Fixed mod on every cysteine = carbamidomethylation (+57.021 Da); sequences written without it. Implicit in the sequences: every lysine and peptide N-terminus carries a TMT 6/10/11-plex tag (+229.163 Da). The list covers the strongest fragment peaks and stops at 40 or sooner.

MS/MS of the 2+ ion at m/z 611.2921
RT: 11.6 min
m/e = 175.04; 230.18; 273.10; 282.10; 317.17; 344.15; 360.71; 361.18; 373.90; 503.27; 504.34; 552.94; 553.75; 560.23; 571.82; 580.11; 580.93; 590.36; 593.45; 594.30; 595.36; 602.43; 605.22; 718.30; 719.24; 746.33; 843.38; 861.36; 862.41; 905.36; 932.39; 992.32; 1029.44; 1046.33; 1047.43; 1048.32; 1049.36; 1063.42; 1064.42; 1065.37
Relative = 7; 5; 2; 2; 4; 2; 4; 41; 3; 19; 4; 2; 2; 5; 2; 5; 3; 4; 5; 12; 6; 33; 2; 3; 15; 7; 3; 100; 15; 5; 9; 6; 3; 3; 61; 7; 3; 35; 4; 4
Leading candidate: SGEGWDADR [very high]
Mods: only the fixed ones | Chemical formula: C48[13C]4H77N14[15N]O19 | Calculated monoisotopic mass: 1220.5625 Da | Precursor mass error: +5.9 ppm | Bond coverage: 7 of 8 | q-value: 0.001 | Taxon: Escherichia coli
Ion assignments: y(1) 175.04, y(2)-NH3 273.10, b(1) 317.17, y(3)-NH3 344.15, y(3) 361.18, b(3) 503.27, b(3) isotope 504.34, b(4) 560.23, precursor-H2O^2 602.43, a(5) 718.30, y(6) 719.24, b(5) 746.33, b(6)-H2O 843.38, b(6) 861.36, b(6) isotope 862.41, y(8) 905.36, b(7) 932.39, b(8)-H2O 1029.44, b(8) 1047.43, b(8) isotope 1048.32

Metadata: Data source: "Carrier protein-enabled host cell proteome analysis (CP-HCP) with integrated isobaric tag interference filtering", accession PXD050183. The sample under study is from Escherichia coli. The sample: strain: DH5-alpha; material: cell lysate digest; medium: LB broth. Digestion of the proteins employed trypsin. Mass spectrometer Orbitrap Fusion, fragmentation CID. Fragments were measured at unit resolution, so match them within 0.5 m/z.